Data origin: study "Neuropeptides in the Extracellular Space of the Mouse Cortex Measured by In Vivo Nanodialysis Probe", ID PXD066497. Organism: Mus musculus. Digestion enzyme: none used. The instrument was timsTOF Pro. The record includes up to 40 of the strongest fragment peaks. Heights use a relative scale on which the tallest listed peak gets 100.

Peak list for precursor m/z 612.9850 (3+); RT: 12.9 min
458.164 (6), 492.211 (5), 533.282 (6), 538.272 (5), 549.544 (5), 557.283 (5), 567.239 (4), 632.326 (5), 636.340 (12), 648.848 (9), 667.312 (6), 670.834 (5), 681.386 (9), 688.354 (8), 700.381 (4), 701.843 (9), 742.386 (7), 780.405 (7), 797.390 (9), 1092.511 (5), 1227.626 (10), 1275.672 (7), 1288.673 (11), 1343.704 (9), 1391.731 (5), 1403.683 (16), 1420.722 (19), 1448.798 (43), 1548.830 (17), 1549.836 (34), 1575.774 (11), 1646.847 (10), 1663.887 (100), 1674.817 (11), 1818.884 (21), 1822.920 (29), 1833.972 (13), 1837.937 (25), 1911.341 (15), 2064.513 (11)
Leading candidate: [Acetyl]-MNTSFTRKSHTFLPK
Posterior probability: 0.90
Modified residues: acetylation on the N-terminus
Molecular formula: C82H129N23O23S
Intensity explained: 42%
Bonds covered: 6 of 14
From protein: 2',3'-cyclic-nucleotide 3'-phosphodiesterase (Cnp, P16330)
Position in protein: 1-15
Organism: Mus musculus
Residues whose order the peaks leave open: F5-T11, F12-L13, P14-K15
Matched peaks:
b4-H2O	458.164
b11^2	667.312
y11^2	681.386
b13^2	797.390
y12	1448.798
y13	1549.836
b13-H2O	1575.774
y14-NH3	1646.847
y14	1663.887